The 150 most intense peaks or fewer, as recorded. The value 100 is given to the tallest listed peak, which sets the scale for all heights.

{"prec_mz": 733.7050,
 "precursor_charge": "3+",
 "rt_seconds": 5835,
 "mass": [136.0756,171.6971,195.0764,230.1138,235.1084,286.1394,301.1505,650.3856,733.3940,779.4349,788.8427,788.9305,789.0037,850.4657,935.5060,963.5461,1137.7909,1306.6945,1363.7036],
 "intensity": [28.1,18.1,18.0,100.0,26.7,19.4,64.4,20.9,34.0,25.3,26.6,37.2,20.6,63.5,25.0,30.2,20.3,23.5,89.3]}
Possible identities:
* TQAYMQLGDLDLAEFDIKK 0.90
Calculated mass: 2198.0929 Da; Explained intensity: 71%; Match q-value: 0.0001; From protein: peptidylprolyl isomerase (KK1_010522, A0A151TW16); Residues: 482-500; Neutral mass: 2198.093 Da
Annotation:
136.0756  Imm-Y
230.1138  b2
235.1084  internal AY
286.1394  internal LGD
301.1505  b3
650.3856  y5
779.4349  y6
850.4657  y7
963.5461  y8
1306.6945  y11
1363.7036  y12

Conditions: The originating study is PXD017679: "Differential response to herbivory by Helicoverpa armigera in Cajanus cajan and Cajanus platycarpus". The sample material stems from Cajanus cajan. Conditions of this sample: material: leaf. The peptides come from proteins digested with trypsin. Mass spectrometer used: Q Exactive HF.